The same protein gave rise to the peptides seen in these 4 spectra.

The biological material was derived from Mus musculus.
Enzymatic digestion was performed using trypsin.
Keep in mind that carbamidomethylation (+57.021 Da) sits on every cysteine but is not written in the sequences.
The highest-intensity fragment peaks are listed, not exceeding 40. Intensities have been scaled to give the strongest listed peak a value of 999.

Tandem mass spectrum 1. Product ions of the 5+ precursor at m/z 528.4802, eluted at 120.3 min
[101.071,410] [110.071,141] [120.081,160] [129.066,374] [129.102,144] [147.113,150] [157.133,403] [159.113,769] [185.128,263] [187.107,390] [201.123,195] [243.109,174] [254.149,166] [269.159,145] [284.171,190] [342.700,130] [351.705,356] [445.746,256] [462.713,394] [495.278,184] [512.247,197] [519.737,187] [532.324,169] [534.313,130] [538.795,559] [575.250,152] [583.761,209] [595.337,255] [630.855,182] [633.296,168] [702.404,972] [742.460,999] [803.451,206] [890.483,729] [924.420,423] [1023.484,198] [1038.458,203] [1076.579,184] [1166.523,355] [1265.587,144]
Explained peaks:
101.071 → a2
110.071 → imm(H)
120.081 → imm(F)
129.066 → b2
129.102 → y1-H2O
147.113 → y1
157.133 → int AI-CO
159.113 → int SV-CO
185.128 → int AI
187.107 → int SV
201.123 → int LS
243.109 → b3
284.171 → y2
351.705 → y6(2+)
445.746 → y8(2+)
495.278 → y9(2+)
534.313 → y4
538.795 → y10(2+)
575.250 → b12-NH3(2+)
583.761 → b12(2+)
595.337 → y11(2+)
630.855 → y12(2+)
633.296 → b13(2+)
702.404 → y6
803.451 → y7
890.483 → y8
1076.579 → y10
1166.523 → b12
1265.587 → b13
Leading candidate: GANPGFHEAIGDVLALSVSTPAHLHK (near certain)

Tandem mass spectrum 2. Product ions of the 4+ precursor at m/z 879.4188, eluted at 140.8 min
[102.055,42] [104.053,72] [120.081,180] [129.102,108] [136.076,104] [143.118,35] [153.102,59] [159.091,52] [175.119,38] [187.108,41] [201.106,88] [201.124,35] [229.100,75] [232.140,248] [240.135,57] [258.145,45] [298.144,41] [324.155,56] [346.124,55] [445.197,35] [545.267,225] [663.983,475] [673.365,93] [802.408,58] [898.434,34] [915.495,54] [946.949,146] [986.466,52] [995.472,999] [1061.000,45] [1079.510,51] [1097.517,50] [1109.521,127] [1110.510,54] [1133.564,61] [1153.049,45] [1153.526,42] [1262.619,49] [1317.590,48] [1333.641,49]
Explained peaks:
102.055 → imm(E)
104.053 → imm(M)
120.081 → imm(F)
159.091 → imm(W)
175.119 → y1
187.108 → b2
201.106 → int PM-CO
201.124 → int SL
229.100 → int PM
232.140 → y2
240.135 → int EK-H2O
258.145 → int EK
298.144 → b3-H2O
324.155 → int PPE
346.124 → int SEE
445.197 → b4
545.267 → y5
663.983 → y17(3+)
673.365 → y6
802.408 → y7
898.434 → y15(2+)
915.495 → y8
946.949 → y16(2+)
986.466 → y17-H2O(2+)
995.472 → y17(2+)
1061.000 → y18(2+)
1079.510 → b10-H2O
1097.517 → b10
1109.521 → y19(2+)
1133.564 → y10
1153.049 → y20(2+)
1262.619 → y11
1333.641 → y12
Leading candidate: VSEEFFTSLGLSPMPPEFWAESMLEKPTDGR (near certain)

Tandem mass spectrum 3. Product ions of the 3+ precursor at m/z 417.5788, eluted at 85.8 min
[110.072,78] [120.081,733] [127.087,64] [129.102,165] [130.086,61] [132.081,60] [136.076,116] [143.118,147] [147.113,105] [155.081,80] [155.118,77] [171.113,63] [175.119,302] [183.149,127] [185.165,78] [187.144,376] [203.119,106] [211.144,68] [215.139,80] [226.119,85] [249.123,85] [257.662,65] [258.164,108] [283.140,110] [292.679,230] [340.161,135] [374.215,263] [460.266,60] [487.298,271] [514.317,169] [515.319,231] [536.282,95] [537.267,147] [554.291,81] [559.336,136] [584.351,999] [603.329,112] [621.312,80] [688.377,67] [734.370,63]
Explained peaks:
127.087 → int GP-CO
143.118 → int LG-CO
155.081 → int GP
171.113 → int LG
175.119 → y1
183.149 → int LP-CO
187.144 → a2
211.144 → int LP
215.139 → b2
226.119 → int GPA
283.140 → int PAN
292.679 → y5(2+)
340.161 → int GPAN
374.215 → y3
487.298 → y4
536.282 → b6-H2O
537.267 → b6-NH3
554.291 → b6
584.351 → y5
Leading candidate: TLGPANLPLAQR (near certain)

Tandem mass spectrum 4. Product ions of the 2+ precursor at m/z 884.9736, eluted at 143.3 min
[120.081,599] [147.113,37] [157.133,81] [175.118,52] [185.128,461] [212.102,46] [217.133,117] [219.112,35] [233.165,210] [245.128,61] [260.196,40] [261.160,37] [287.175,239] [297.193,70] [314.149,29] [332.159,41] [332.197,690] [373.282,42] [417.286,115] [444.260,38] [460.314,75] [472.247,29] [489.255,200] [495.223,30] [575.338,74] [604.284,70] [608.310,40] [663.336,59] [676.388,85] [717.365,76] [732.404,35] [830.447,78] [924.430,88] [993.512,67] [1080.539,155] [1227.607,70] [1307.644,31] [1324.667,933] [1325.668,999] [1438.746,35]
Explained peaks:
120.081 → imm(F)
157.133 → a2
175.118 → y1
185.128 → b2
217.133 → int PF-CO
219.112 → int AF
233.165 → int FI-CO
245.128 → int PF
261.160 → int FI
314.149 → int PFS-H2O
332.159 → int PFS
332.197 → b3
489.255 → y3
495.223 → int PFSY
604.284 → y4
608.310 → int PFSYL
717.365 → y5
830.447 → y6
993.512 → y7
1080.539 → y8
1227.607 → y9
1307.644 → y10-NH3
1324.667 → y10
1325.668 → y10 13C
Leading candidate: IAFIPFSYLIDQWR (near certain)

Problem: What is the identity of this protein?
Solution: Angiotensin-converting enzyme (Ace, P09470).

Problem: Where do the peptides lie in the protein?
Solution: TLGPANLPLAQR (131-142), VSEEFFTSLGLSPMPPEFWAESMLEKPTDGR (330-360), GANPGFHEAIGDVLALSVSTPAHLHK (416-441), IAFIPFSYLIDQWR (1065-1078).

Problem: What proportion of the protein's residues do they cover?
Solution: 83 out of 1312 residues (6%).